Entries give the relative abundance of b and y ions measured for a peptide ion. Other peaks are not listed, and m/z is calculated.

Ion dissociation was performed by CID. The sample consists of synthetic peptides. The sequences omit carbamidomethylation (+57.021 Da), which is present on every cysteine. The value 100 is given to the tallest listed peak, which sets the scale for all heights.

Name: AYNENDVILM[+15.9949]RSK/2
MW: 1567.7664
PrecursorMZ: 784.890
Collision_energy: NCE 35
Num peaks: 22
349.151 8 b3
390.246 31 y3
478.193 15 b4
537.281 46 y4
546.298 15 y9²⁺
592.236 8 b5
610.819 23 y10²⁺
650.365 100 y5
668.322 77 b11²⁺
707.263 54 b6
711.838 8 b12²⁺
749.372 23 y12²⁺
763.449 92 y6
806.332 15 b7
862.518 92 y7
919.416 8 b8
977.545 31 y8
1032.500 15 b9
1091.588 46 y9
1220.630 15 y10
1335.636 8 b11
1422.668 8 b12

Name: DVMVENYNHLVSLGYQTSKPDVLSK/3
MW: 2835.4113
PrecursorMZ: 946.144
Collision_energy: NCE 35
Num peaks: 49
346.143 8 b3
347.229 5 y3
437.256 1 y8²⁺
445.212 7 b4
446.297 14 y4
487.779 2 y9²⁺
551.809 4 y10²⁺
574.254 3 b5
608.277 2 b10²⁺
633.340 6 y11²⁺
657.811 2 b11²⁺
658.377 25 y6
661.851 14 y12²⁺
688.297 2 b6
718.393 9 y13²⁺
757.869 2 b13²⁺
761.909 25 y14²⁺
786.472 13 y7
811.443 11 y15²⁺
851.360 6 b7
867.985 13 y16²⁺
873.504 17 y8
931.941 3 b16²⁺
936.515 10 y17²⁺
974.552 16 y9
982.465 2 b17²⁺
993.536 20 y18²⁺
1025.981 2 b18²⁺
1075.068 19 y19²⁺
1090.028 3 b19²⁺
1102.610 11 y10
1132.089 41 y20²⁺
1138.554 2 b20²⁺
1196.611 100 y21²⁺
1215.546 7 b10
1246.145 40 y22²⁺
1265.674 3 y11
1302.144 1 b23²⁺
1311.665 18 y23²⁺
1314.615 20 b11
1322.695 9 y12
1345.660 4 b24²⁺
1401.647 5 b12
1514.731 6 b13
1522.811 4 y14
1571.752 5 b14
1621.880 2 y15
1734.964 5 y16
1862.874 1 b16

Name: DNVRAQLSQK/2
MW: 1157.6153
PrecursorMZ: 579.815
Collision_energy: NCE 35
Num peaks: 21
230.077 5 b2
275.171 2 y2
329.146 2 b3
362.203 12 y3
399.217 3 b7²⁺
415.746 2 y7²⁺
442.733 3 b8²⁺
465.280 3 y8²⁺
475.287 8 y4
485.247 7 b4
506.762 3 b9²⁺
522.301 100 y9²⁺
556.284 6 b5
603.346 2 y5
674.383 15 y6
684.342 22 b6
797.426 32 b7
830.484 5 y7
884.458 24 b8
929.553 1 y8
1012.517 27 b9

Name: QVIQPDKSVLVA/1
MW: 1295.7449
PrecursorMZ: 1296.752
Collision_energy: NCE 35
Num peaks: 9
469.277 3 b4
616.403 5 y6
681.357 4 b6
809.452 5 b7
828.483 24 y8
896.484 8 b8
995.552 32 b9
1108.636 33 b10
1207.704 100 b11

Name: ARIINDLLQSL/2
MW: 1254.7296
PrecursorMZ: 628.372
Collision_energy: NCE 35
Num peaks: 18
219.134 29 y2
228.146 4 b2
341.230 4 b3
347.193 29 y3
398.737 4 b7²⁺
454.314 14 b4
455.279 25 b8²⁺
460.277 14 y4
519.309 36 b9²⁺
562.825 100 b10²⁺
568.357 14 b5
573.361 7 y5
683.383 11 b6
688.388 7 y6
796.468 46 b7
802.430 7 y7
909.552 86 b8
1037.610 96 b9

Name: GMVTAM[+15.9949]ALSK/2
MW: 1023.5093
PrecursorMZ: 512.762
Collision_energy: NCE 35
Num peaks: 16
189.069 22 b2
234.145 28 y2
288.138 28 b3
347.229 7 y3
389.185 19 b4
418.731 80 y8²⁺
460.222 8 b5
484.251 4 y9²⁺
565.301 17 y5
607.258 8 b6
636.339 34 y6
678.295 7 b7
737.386 100 y7
791.379 46 b8
836.455 47 y8
878.411 17 b9

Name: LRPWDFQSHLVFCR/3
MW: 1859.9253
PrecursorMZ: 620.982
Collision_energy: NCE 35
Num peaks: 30
270.192 14 b2
335.150 4 y2
408.214 5 b6²⁺
416.218 20 y6²⁺
459.734 10 y7²⁺
472.243 10 b7²⁺
482.218 43 y3
515.759 11 b8²⁺
523.764 2 y8²⁺
553.325 10 b4
581.286 100 y4
584.288 50 b9²⁺
597.298 93 y9²⁺
640.830 42 b10²⁺
654.811 7 y10²⁺
668.352 84 b5
690.365 27 b11²⁺
694.370 80 y5
747.851 2 y11²⁺
763.899 7 b12²⁺
796.377 59 y12²⁺
815.420 13 b6
831.429 19 y6
843.914 4 b13²⁺
918.461 24 y7
943.478 20 b7
1030.510 19 b8
1046.520 2 y8
1167.569 2 b9
1193.588 1 y9

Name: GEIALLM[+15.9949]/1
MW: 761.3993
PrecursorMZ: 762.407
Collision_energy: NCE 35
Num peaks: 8
279.137 9 y2
300.155 6 b3
371.193 15 b4
392.221 15 y3
463.258 12 y4
484.277 50 b5
576.343 11 y5
597.361 100 b6

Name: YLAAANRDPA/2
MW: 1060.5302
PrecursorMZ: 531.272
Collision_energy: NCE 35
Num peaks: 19
187.108 17 y2
277.155 37 b2
302.135 4 y3
348.192 23 b3
393.199 13 y8²⁺
419.229 14 b4
438.222 4 b8²⁺
449.741 4 y9²⁺
458.236 6 y4
486.749 13 b9²⁺
490.266 12 b5
572.279 31 y5
604.309 2 b6
643.316 44 y6
714.353 40 y7
760.410 8 b7
785.390 100 y8
875.437 49 b8
898.474 2 y9

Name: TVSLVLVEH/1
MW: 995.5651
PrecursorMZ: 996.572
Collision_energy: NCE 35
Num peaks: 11
285.119 2 y2
384.188 47 y3
401.239 7 b4
497.272 86 y4
500.308 28 b5
596.340 42 y5
613.392 65 b6
709.424 26 y6
712.460 53 b7
796.456 100 y7
841.503 47 b8

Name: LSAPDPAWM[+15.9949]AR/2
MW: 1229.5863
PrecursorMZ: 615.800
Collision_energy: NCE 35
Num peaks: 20
246.156 1 y2
272.160 2 b3
369.213 1 b4
374.184 6 y6²⁺
393.191 4 y3
431.697 2 y7²⁺
480.224 100 y8²⁺
484.240 12 b5
515.742 68 y9²⁺
559.258 5 y10²⁺
579.271 5 y4
650.308 1 y5
652.330 2 b7
747.361 34 y6
838.409 3 b8
862.388 3 y7
959.440 33 y8
985.445 1 b9
1030.477 3 y9
1056.482 1 b10